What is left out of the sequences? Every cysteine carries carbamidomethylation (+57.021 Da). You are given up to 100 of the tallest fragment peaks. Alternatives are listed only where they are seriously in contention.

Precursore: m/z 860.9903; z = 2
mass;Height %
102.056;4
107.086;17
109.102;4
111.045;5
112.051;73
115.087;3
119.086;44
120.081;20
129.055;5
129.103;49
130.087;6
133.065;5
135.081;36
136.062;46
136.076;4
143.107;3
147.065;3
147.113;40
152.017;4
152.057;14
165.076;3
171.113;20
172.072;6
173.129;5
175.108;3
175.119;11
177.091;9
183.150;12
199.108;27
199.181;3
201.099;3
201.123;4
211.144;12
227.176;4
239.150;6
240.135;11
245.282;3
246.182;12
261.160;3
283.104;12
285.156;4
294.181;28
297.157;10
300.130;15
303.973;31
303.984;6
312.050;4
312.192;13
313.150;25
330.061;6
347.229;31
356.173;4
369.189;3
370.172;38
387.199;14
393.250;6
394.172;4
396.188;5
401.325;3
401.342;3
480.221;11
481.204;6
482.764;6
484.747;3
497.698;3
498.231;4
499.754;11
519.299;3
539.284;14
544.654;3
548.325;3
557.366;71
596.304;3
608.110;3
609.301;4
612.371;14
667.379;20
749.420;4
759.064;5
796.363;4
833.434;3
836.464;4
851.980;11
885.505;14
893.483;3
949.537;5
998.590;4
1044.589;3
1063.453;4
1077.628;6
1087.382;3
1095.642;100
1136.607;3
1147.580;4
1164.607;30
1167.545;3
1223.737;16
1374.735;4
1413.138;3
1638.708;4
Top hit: [Formyl]-GLNGQKPLGAAEPITVK (fair)
Marked peaks: y1 = 147.113; y2 = 246.182; y3 = 347.229; y5 = 557.366; y9 = 885.505; y10 = 998.590; y11 = 1095.642; y11++ = 548.325; y12 = 1223.737; y12++ = 612.371; b2 = 199.108; b3 = 313.150; b4 = 370.172; b5 = 498.231; b8 = 836.464; b9 = 893.483; b10++ = 482.764; b12 = 1164.607; b14 = 1374.735; y1-H2O = 129.103; y1-NH3 = 130.087; y11-H2O = 1077.628; b5-H2O = 480.221; b5-NH3 = 481.204; b6-NH3 = 609.301; b12-NH3 = 1147.580; a2 = 171.113; a3 = 285.156; a12 = 1136.607; precursor-H2O++ = 851.980; int. NG = 172.072; int. TV-CO = 173.129; int. PL-CO = 183.150; int. TV = 201.123; int. PL = 211.144; int. PIT-H2O = 294.181; int. NGQ = 300.130; int. PIT = 312.192; int. PLGAAE = 539.284; immonium E = 102.056

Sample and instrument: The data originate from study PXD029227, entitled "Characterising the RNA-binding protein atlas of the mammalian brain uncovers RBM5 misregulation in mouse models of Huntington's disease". This one is from Mus musculus. The sample: material: brain hemisphere dissociated cells; genotype: wild type (R6/2 littermate); treatment: UV cross-linked (254 nm); extract: oligo(dT) pull-down of RNA-bound peptides; method: Q Exactive HF, C18 nanoLC, DDA. Proteolysis was carried out with trypsin. Spectra were acquired by HCD fragmentation.